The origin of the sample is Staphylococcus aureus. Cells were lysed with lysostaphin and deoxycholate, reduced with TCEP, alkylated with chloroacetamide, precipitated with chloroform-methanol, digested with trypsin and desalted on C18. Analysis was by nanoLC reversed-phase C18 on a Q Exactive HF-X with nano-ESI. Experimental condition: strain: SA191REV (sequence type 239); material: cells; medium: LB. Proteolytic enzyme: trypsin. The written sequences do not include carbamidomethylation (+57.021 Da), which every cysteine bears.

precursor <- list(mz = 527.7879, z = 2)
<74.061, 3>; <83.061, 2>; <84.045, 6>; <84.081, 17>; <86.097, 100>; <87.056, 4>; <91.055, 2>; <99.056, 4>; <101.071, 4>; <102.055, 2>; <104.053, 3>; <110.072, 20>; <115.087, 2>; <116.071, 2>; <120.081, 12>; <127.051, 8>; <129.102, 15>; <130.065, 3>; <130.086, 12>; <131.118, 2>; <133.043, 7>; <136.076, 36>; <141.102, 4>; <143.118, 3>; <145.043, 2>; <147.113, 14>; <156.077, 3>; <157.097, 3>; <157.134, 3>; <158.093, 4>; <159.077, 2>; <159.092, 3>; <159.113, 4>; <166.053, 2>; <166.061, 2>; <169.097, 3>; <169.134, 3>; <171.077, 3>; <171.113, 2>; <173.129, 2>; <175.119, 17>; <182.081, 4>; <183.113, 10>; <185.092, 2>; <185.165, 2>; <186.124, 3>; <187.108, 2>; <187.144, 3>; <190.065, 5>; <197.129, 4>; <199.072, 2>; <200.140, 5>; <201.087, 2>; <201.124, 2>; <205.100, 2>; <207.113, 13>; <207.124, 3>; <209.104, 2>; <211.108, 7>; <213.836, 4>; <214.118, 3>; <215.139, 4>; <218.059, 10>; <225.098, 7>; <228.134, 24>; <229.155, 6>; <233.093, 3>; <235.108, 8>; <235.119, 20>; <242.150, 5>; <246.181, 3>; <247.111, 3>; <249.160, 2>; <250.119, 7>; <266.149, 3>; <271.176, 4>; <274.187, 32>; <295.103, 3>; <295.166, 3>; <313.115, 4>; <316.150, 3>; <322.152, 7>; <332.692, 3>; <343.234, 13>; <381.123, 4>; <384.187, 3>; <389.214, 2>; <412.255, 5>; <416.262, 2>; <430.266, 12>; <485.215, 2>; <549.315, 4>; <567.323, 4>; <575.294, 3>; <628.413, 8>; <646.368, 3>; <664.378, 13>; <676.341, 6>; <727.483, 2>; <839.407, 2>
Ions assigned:
y1 +K: 147.11
y2 +V: 246.18
y3 +P: 343.23
y4 +S: 430.27
y5 +H: 567.32
y6 +P: 664.38
y6++: 332.69
b2 +IN: 228.13
y1-H2O: 129.10
y1-NH3: 130.09
y2-NH3: 229.16
y4-H2O: 412.26
y4-NH3++: 207.12
y5-H2O: 549.32
y6-H2O: 646.37
b2-NH3: 211.11
a2: 200.14
internal SP-CO: 157.10
internal PV-CO: 169.13
internal SP: 185.09
internal PV: 197.13
internal HS: 225.10
internal PH: 235.12
internal PHS: 322.15
internal YPHS: 485.22
immonium K-NH3: 84.08
immonium L/I: 86.10
immonium N: 87.06
immonium H: 110.07
immonium Y: 136.08
Likeliest peptide: INYPHSPVK, probability 99%
Mods: none
Precursor mass error: +0.5 ppm
Share of listed intensity explained: 55%
Bonds covered: 7 of 8
Measured neutral mass: 1053.561 Da